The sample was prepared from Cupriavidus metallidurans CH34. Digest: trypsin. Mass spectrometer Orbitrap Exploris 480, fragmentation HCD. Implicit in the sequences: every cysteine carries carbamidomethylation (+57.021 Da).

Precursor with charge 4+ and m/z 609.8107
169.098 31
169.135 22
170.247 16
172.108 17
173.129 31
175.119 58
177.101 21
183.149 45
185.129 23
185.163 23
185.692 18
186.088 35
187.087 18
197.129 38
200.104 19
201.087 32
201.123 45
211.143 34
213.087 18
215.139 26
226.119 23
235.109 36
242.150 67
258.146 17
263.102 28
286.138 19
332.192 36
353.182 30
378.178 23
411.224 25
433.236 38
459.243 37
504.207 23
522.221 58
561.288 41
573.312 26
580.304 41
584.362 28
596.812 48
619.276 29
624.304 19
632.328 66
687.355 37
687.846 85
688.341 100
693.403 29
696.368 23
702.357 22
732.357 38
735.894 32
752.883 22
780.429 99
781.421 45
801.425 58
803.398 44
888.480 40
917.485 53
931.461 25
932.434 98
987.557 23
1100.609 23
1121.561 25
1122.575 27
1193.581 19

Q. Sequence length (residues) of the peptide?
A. It has 22 residues.

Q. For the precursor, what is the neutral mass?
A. 2435.214 Da, i.e. (m/z − 1.00728) × 4.

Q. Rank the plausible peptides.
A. DDKYPLAELQAAGFHSIFTGQK
Certainty: high

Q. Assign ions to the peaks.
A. int(QA-CO) = 172.108 | int(SI-CO) = 173.129 | int(PL-CO) = 183.149 | int(LA) = 185.129 | int(GQ) = 186.088 | int(QA) = 200.104 | int(AE) = 201.087 | int(SI) = 201.123 | int(PL) = 211.143 | int(LQ) = 242.150 | y2-NH3 = 258.146 | y3 = 332.192 | int(PLAE) = 411.224 | y4 = 433.236 | y8++ = 459.243 | b4-H2O = 504.207 | b4 = 522.221 | y10++ = 561.288 | y5 = 580.304 | y11++ = 596.812 | b5 = 619.276 | y12++ = 632.328 | y13-H2O++ = 687.355 | y13-NH3++ = 687.846 | y6 = 693.403 | y13++ = 696.368 | b19+++ = 702.357 | b6 = 732.357 | y7 = 780.429 | b7 = 803.398 | y8 = 917.485 | b8 = 932.434 | y10 = 1121.561

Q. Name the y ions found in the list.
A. y3, y4, y5, y6, y7, y8, y10, y11, y12 and y13.